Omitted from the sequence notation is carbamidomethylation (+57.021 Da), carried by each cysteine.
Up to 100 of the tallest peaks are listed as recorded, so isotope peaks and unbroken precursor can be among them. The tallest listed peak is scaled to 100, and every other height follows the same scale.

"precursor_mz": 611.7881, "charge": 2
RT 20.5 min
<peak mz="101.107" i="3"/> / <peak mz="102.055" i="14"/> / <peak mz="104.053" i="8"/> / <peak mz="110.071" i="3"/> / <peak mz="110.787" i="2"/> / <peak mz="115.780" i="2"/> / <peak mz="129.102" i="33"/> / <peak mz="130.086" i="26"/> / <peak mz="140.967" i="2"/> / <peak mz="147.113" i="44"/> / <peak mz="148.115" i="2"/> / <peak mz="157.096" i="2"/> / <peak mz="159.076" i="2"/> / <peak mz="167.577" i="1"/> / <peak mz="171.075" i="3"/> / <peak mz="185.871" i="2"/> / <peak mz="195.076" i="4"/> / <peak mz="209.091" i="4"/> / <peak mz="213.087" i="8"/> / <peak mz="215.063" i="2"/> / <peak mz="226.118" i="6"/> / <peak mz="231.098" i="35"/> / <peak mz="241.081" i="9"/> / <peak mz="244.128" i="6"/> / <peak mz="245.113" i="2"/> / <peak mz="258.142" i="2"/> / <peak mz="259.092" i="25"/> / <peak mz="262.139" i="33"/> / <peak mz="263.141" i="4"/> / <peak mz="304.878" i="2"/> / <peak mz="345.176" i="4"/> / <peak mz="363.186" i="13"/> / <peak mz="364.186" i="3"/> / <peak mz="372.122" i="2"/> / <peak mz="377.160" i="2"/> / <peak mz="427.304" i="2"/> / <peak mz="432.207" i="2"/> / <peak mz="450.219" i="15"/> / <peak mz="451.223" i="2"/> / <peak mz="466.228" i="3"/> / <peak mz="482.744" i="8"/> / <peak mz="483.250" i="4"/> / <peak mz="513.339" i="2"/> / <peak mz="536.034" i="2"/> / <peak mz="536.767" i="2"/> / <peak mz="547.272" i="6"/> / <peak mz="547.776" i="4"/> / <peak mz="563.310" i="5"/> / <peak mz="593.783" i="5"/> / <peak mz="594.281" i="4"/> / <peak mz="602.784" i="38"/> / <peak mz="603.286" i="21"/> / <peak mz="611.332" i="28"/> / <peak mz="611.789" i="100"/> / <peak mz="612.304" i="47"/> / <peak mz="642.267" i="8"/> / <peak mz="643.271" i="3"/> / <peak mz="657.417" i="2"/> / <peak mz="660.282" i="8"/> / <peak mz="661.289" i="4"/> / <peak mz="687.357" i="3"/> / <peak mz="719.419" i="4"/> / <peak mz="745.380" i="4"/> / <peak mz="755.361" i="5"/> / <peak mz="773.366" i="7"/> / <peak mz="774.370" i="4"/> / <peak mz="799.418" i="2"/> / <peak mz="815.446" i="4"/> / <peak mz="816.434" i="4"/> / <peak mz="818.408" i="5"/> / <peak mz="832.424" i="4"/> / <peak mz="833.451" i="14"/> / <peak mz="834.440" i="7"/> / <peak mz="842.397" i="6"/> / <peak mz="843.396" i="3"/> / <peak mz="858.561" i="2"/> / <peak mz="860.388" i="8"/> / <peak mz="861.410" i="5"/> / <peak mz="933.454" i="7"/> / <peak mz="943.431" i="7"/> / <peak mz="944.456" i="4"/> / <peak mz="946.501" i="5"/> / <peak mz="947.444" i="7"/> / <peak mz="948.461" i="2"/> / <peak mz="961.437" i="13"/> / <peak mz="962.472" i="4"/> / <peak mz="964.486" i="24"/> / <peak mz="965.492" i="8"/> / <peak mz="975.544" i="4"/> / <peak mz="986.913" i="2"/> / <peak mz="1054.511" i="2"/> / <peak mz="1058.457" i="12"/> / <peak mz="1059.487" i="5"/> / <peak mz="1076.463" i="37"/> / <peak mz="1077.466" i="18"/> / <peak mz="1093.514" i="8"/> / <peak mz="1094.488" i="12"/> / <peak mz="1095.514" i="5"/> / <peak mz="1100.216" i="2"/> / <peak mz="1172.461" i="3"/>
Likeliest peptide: EEMNRLSTDK
Chance of being right: 99%
Molecular formula: C48H83N15O20S; Theoretical neutral mass: 1221.5660 Da; Error: -3.5 ppm; Share of listed intensity explained: 75%; Species: Homo sapiens
Fragment assignments: [(611.789, "precursor 2+"), (147.113, "y1"), (602.784, "precursor-H2O 2+"), (1076.463, "b9"), (231.098, "a2"), (129.102, "y1-H2O"), (262.139, "y2"), (130.086, "y1-NH3"), (259.092, "b2"), (964.486, "y8"), (603.286, "precursor-H2O 2+ iso1"), (1077.466, "b9 iso1"), (450.219, "y4"), (102.055, "a1"), (833.451, "y7"), (363.186, "y3"), (961.437, "b8"), (1058.457, "b9-H2O"), (241.081, "b2-H2O"), (104.053, "M immonium"), (482.744, "y8 2+"), (965.492, "y8 iso1"), (1093.514, "y9"), (860.388, "b7"), (660.282, "b5"), (642.267, "b5-H2O"), (943.431, "b8-H2O"), (773.366, "b6"), (947.444, "y8-NH3"), (547.272, "y9 2+"), (244.128, "y2-H2O"), (842.397, "b7-H2O"), (755.361, "b6-H2O"), (563.310, "y5"), (547.776, "y9 2+ iso1"), (816.434, "y7-NH3"), (263.141, "y2 iso1"), (345.176, "y3-H2O"), (774.370, "b6 iso1"), (483.250, "y8 2+ iso1"), (815.446, "y7-H2O"), (719.419, "y6"), (661.289, "b5 iso1"), (643.271, "b5-H2O iso1"), (364.186, "y3 iso1"), (843.396, "b7-H2O iso1"), (101.107, "K immonium"), (148.115, "y1 iso1"), (451.223, "y4 iso1"), (432.207, "y4-H2O"), (245.113, "y2-NH3"), (372.122, "b3-H2O")]

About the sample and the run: Sample from Homo sapiens. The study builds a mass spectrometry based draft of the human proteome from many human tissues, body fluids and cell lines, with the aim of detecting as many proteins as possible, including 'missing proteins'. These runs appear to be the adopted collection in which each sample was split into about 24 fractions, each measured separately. The sample was digested using trypsin. Peptides were fragmented with HCD.